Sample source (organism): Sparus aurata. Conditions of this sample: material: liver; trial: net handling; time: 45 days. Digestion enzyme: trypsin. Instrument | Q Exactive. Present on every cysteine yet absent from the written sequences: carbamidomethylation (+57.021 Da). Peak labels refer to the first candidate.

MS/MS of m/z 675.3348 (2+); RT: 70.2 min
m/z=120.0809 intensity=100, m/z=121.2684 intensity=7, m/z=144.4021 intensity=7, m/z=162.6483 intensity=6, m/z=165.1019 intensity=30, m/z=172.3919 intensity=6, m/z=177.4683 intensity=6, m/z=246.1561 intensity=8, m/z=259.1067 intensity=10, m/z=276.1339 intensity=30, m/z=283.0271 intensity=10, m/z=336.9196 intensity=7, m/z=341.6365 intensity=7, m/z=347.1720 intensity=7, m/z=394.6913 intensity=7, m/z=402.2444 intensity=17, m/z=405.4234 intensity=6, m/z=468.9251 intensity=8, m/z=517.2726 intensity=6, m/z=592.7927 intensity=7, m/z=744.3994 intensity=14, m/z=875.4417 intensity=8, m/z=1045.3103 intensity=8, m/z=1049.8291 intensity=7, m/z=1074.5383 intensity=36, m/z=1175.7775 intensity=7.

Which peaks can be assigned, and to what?
ion	m/z
y2+	246.1561
y4+	402.2444
y5+	517.2726
y7+	744.3994
y8+	875.4417
y10+	1074.5383
b2+	276.1339
b3+	347.1720
y11-H2O++	592.7927
b2-NH3+	259.1067
imm F	120.0809

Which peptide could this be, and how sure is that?
FQAQMNLDGVAR, probability 0.99

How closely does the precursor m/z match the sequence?
The calculated m/z comes out at 675.3352, for an error of -0.5 ppm.

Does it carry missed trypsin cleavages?
None.